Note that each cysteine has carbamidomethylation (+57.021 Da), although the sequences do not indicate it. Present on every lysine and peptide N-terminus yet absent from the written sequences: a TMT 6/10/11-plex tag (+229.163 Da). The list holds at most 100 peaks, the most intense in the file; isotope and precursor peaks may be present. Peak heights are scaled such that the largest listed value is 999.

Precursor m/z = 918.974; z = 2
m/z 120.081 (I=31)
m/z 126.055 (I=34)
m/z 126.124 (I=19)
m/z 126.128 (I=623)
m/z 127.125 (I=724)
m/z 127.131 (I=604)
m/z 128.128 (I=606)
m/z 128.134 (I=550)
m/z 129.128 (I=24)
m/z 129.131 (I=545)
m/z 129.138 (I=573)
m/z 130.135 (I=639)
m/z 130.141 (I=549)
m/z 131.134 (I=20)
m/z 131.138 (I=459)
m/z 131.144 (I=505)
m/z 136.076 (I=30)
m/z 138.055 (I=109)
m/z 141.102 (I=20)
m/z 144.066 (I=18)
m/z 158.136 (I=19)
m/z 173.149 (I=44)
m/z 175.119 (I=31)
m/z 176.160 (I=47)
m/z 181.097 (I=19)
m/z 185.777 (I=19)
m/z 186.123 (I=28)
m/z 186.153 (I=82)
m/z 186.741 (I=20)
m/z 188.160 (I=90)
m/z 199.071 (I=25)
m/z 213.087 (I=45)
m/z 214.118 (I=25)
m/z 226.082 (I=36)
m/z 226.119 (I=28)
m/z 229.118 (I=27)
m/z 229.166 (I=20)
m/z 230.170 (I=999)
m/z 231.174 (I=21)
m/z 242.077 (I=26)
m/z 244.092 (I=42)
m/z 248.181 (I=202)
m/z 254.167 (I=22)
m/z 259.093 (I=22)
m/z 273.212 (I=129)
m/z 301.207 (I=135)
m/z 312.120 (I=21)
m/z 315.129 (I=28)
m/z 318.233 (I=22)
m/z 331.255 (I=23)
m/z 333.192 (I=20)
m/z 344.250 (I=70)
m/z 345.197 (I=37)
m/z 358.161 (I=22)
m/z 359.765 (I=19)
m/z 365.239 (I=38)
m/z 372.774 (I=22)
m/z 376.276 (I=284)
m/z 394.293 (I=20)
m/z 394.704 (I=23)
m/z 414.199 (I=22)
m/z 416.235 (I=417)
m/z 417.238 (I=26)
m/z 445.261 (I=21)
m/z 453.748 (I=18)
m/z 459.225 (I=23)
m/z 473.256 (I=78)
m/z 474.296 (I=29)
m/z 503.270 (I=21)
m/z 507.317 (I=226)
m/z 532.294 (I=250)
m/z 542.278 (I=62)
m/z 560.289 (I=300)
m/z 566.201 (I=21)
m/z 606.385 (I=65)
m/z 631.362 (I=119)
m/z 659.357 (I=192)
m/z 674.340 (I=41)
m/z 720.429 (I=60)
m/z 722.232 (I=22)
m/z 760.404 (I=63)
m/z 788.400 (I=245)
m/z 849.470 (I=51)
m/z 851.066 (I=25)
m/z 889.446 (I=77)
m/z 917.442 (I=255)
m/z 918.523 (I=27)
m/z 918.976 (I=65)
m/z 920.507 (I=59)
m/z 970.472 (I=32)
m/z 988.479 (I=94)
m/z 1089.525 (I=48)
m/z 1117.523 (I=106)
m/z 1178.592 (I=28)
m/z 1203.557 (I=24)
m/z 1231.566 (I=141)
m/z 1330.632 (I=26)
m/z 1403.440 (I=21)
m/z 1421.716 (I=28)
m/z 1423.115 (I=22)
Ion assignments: 376.276 y1; 507.317 y2; 606.385 y3; 720.429 y4; 849.470 y5; 1178.592 y8; 1421.716 y11; 301.207 b1; 416.235 b2; 473.256 b3; 560.289 b4; 659.357 b5; 788.400 b6; 988.479 b8; 1117.523 b9; 1231.566 b10; 1330.632 b11; 674.340 y10-NH3^2+; 542.278 b4-H2O; 970.472 b8-H2O; 273.212 a1; 445.261 a3; 532.294 a4; 631.362 a5; 760.404 a6; 1089.525 a9; 918.976 p^2+; 186.123 internal NV-CO; 214.118 internal NV; 226.082 internal EN-H2O; 229.118 internal VE; 244.092 internal EN; 259.093 internal EE; 315.129 internal AEN; 358.161 internal VEE; 414.199 internal AENV; 230.170 cleaved tag; 126.124 reporter; 126.128 reporter; 127.125 reporter; 127.131 reporter; 128.128 reporter; 128.134 reporter; 129.128 reporter; 129.131 reporter; 129.138 reporter; 130.135 reporter; 130.141 reporter; 131.134 reporter; 131.138 reporter; 131.144 reporter; 231.174 cleaved tag isotope; 417.238 b2 isotope
Best hit: ADGSVEEAENVMK
Match confidence: secure
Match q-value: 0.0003
Order taken from the database: E7-A8

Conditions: Sample organism: Rattus norvegicus. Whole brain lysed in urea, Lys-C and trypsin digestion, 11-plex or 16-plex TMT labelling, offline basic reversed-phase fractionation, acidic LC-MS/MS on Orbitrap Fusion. Conditions of this sample: material: whole brain. Proteolysis: trypsin. Fragment spectra were generated by HCD and measured on Orbitrap Fusion.